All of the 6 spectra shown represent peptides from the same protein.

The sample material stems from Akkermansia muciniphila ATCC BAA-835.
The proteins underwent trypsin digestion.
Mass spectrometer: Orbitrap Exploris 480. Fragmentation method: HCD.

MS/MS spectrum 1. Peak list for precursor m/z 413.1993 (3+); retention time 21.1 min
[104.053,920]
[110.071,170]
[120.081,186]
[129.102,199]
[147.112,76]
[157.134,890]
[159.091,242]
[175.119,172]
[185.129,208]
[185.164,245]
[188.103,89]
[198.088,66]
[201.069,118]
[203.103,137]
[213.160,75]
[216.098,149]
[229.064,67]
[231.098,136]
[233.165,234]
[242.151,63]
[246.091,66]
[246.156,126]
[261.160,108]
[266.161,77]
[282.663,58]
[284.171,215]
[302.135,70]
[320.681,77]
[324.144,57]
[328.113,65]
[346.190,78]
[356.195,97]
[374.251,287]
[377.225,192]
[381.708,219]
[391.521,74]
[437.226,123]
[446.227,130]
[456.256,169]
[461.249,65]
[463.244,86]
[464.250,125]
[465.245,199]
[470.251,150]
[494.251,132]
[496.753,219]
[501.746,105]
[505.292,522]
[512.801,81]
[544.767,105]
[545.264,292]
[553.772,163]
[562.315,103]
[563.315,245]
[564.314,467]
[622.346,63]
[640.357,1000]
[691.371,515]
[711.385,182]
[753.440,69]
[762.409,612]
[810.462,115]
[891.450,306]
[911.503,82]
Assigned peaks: 175.12 = y1 +R, 246.16 = y2 +A, 374.25 = y3 +K, 505.29 = y4 +M, 691.37 = y5 +W, 346.19 = y5^2+, 762.41 = y6 +A, 381.71 = y6^2+, 891.45 = y7 +E, 446.23 = y7^2+, 496.75 = y8^2+ +T, 553.77 = y9^2+ +N, 246.09 = b2 +MN, 437.23 = y7-H2O^2+, 544.77 = y9-H2O^2+, 545.26 = y9-NH3^2+, 229.06 = b2-NH3, 188.10 = int(NT-CO), 198.09 = int(NT-H2O), 203.10 = int(TE-CO), 216.10 = int(NT), 231.10 = int(TE), 302.14 = int(TEA), 104.05 = imm. M, 159.09 = imm. W
Proposed peptide: MNTEAWMKAR (99%)

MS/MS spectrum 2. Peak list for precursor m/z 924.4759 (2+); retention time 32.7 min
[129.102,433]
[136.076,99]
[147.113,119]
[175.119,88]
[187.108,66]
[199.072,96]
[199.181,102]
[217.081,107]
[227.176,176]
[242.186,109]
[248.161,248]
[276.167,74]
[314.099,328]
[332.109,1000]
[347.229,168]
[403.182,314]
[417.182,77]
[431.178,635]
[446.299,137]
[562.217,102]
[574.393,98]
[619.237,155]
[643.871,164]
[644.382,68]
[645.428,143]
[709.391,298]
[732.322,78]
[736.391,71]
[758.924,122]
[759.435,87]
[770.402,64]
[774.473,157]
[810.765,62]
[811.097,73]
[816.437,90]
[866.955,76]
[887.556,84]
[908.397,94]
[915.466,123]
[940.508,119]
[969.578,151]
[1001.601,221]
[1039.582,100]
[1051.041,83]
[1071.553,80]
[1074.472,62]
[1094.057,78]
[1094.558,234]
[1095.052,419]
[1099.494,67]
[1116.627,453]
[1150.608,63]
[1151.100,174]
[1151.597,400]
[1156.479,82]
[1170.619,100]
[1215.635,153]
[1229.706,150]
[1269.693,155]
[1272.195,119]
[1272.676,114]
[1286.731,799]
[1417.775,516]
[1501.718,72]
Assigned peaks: 147.11 = y1 +K, 248.16 = y2 +T, 347.23 = y3 +V, 446.30 = y4 +V, 574.39 = y5 +K, 645.43 = y6 +A, 774.47 = y7 +E, 887.56 = y8 +L, 1001.60 = y9 +N, 1116.63 = y10 +D, 1229.71 = y11 +L, 1286.73 = y12 +G, 643.87 = y12^2+, 1417.78 = y13 +M, 709.39 = y13^2+, 758.92 = y14^2+ +V, 816.44 = y15^2+ +D, 866.96 = y16^2+ +T, 217.08 = b2 +DT, 332.11 = b3 +D, 431.18 = b4 +V, 562.22 = b5 +M, 619.24 = b6 +G, 732.32 = b7 +L, 1074.47 = b10 +DNL, 1501.72 = b14, 129.10 = y1-H2O, 1269.69 = y12-NH3, 199.07 = b2-H2O, 314.10 = b3-H2O, 403.18 = a4, 915.47 = prec-H2O^2+, 417.18 = int(MGLD)
Proposed peptide: DTDVMGLDNLEAKVVTK (99%)

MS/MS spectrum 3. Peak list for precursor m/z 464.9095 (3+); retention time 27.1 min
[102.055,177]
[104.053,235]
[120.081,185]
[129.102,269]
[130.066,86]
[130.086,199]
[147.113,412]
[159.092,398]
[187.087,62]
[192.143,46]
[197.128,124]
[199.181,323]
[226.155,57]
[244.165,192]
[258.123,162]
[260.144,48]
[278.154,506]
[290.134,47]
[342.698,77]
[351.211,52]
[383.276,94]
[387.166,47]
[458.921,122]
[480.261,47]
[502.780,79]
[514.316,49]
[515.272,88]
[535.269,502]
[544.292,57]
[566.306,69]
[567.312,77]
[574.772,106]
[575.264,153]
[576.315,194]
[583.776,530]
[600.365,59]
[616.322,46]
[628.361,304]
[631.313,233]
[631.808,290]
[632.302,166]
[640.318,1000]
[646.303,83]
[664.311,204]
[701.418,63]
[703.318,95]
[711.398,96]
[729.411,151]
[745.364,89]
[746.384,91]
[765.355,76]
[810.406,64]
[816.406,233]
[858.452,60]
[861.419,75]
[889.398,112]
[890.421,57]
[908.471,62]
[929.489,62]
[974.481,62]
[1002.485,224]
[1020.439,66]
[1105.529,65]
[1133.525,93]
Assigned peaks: 147.11 = y1 +K, 278.15 = y2 +M, 535.27 = y4 +AW, 664.31 = y5 +E, 765.36 = y6 +T, 583.78 = y9^2+ +RMN, 640.32 = y10^2+ +I, 383.28 = b3 +IIR, 192.14 = b3^2+, 514.32 = b4 +M, 628.36 = b5 +N, 729.41 = b6 +T, 858.45 = b7 +E, 929.49 = b8 +A, 129.10 = y1-H2O, 130.09 = y1-NH3, 260.14 = y2-H2O, 646.30 = y5-H2O, 574.77 = y9-H2O^2+, 575.26 = y9-NH3^2+, 631.31 = y10-H2O^2+, 631.81 = y10-NH3^2+, 711.40 = b6-H2O, 199.18 = a2, 600.37 = a5, 258.12 = int(AW), 387.17 = int(EAW), 515.27 = int(IRMN), 102.06 = imm. E, 104.05 = imm. M, 159.09 = imm. W
Proposed peptide: IIRMNTEAWMK (99%)

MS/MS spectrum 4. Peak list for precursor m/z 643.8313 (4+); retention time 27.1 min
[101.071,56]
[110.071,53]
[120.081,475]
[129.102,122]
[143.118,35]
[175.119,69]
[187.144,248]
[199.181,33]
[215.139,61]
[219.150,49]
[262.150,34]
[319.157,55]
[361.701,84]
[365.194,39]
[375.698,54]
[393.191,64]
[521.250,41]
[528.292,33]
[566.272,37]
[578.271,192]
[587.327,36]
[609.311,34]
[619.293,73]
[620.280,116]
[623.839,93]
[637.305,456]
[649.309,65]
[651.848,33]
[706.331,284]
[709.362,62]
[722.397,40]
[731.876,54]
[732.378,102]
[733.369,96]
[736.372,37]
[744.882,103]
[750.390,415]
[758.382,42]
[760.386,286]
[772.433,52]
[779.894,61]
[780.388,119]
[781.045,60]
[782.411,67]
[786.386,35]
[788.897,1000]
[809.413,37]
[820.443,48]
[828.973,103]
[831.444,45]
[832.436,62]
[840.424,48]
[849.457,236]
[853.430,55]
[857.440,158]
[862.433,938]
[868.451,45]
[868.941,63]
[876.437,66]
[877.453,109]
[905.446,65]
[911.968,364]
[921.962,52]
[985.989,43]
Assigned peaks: 175.12 = y1 +R, 262.15 = y2 +S, 393.19 = y3 +M, 521.25 = y4 +Q, 578.27 = y5 +G, 649.31 = y6 +A, 706.33 = y7 +G, 876.44 = y9 +GI, 623.84 = y12^2+ +RTL, 731.88 = y14^2+ +TD, 760.39 = y15^2+ +G, 788.90 = y16^2+ +G, 862.43 = y17^2+ +F, 911.97 = y18^2+ +V, 365.19 = b3 +QVH, 566.27 = b5 +SN, 637.31 = b6 +A, 319.16 = b6^2+, 750.39 = b7 +I, 375.70 = b7^2+, 849.46 = b8 +V, 877.45 = b17^2+, 779.89 = y16-H2O^2+, 780.39 = y16-NH3^2+, 853.43 = y17-H2O^2+, 619.29 = b6-H2O, 620.28 = b6-NH3, 732.38 = b7-H2O, 733.37 = b7-NH3, 831.44 = b8-H2O, 832.44 = b8-NH3, 840.42 = b16-NH3^2+, 868.45 = b17-H2O^2+, 868.94 = b17-NH3^2+, 101.07 = a1, 609.31 = a6, 722.40 = a7, 187.14 = int(TL-CO), 215.14 = int(TL), 110.07 = imm. H, 120.08 = imm. F
Proposed peptide: QVHSNAIVFGGTDRTLGIGAGQMSR (99%)

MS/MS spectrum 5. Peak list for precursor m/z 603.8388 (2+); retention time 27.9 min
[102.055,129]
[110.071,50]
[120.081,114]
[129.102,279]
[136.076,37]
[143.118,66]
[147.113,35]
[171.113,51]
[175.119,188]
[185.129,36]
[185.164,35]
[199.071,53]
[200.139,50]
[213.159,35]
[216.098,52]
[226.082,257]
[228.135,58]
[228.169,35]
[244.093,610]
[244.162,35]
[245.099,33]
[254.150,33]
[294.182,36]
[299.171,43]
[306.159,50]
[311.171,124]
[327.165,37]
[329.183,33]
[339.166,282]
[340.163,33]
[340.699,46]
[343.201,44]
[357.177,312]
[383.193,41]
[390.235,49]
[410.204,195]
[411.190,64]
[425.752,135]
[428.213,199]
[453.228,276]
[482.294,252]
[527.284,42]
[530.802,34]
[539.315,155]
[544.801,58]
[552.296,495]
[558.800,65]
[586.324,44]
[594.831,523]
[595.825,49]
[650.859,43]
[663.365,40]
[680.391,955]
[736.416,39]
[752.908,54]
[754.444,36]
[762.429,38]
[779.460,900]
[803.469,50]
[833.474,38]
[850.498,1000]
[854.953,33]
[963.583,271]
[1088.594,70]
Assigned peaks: 175.12 = y1 +R, 306.16 = y2 +M, 453.23 = y3 +F, 552.30 = y4 +V, 680.39 = y5 +K, 340.70 = y5^2+, 779.46 = y6 +V, 390.24 = y6^2+, 850.50 = y7 +A, 425.75 = y7^2+, 963.58 = y8 +L, 482.29 = y8^2+, 539.32 = y9^2+ +N, 244.09 = b2 +EN, 357.18 = b3 +L, 428.21 = b4 +A, 527.28 = b5 +V, 754.44 = b7 +KV, 663.37 = y5-NH3, 762.43 = y6-NH3, 833.47 = y7-NH3, 530.80 = y9-NH3^2+, 226.08 = b2-H2O, 339.17 = b3-H2O, 410.20 = b4-H2O, 411.19 = b4-NH3, 102.06 = a1, 216.10 = a2, 329.18 = a3, 594.83 = prec-H2O^2+, 143.12 = int(AV-CO), 171.11 = int(AV), 185.13 = int(LA), 200.14 = int(NL-CO), 228.14 = int(NL), 228.17 = int(VK), 299.17 = int(NLA), 120.08 = imm. F
Proposed peptide: ENLAVKVFMR (99%)

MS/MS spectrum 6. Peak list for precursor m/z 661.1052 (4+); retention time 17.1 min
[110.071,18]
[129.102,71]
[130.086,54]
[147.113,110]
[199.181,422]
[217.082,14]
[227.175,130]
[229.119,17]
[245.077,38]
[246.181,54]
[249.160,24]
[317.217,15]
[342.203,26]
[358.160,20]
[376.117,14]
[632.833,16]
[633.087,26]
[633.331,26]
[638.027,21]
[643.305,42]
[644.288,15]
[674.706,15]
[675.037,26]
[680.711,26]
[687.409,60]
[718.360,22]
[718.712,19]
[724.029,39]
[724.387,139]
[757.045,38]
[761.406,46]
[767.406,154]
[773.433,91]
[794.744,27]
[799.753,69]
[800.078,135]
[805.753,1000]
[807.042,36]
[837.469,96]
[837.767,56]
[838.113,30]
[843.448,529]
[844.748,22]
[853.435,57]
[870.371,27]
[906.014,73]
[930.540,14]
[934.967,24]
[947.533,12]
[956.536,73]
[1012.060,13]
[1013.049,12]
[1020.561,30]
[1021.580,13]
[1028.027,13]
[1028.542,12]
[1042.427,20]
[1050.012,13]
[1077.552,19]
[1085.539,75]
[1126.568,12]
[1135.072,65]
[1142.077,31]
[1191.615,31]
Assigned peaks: 147.11 = y1 +K, 246.18 = y2 +V, 317.22 = y3 +A, 930.54 = y8, 687.41 = y12^2+, 773.43 = y14^2+ +GD, 837.47 = y15^2+ +K, 906.01 = y16^2+ +H, 956.54 = y17^2+ +T, 638.03 = y17^3+, 1020.56 = y18^2+ +Q, 680.71 = y18^3+, 724.39 = y19^3+ +M, 767.41 = y20^3+ +E, 805.75 = y21^3+ +D, 843.45 = y22^3+ +L, 632.83 = y22^4+, 227.18 = b2 +IL, 342.20 = b3 +D, 129.10 = y1-H2O, 130.09 = y1-NH3, 947.53 = y17-H2O^2+, 1012.06 = y18-NH3^2+, 1142.08 = y20-NH3^2+, 199.18 = a2, 217.08 = int(DT), 229.12 = int(LD), 245.08 = int(DE), 358.16 = int(LDE), 376.12 = int(DEM), 110.07 = imm. H, 633.09 = y22^4+ isotope
Proposed peptide: ILDEMQTHKGDTTLKTRENLAVK (99%)

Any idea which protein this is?
Bifunctional purine biosynthesis protein PurH (purH, B2URE6).

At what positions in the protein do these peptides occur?
ILDEMQTHKGDTTLKTRENLAVK (154-176), ENLAVKVFMR (171-180), IIRMNTEAWMK (346-356), MNTEAWMKAR (349-358), DTDVMGLDNLEAKVVTK (376-392), QVHSNAIVFGGTDRTLGIGAGQMSR (412-436).

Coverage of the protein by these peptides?
Residues covered: 82; residues in the protein: 515; coverage: 16%.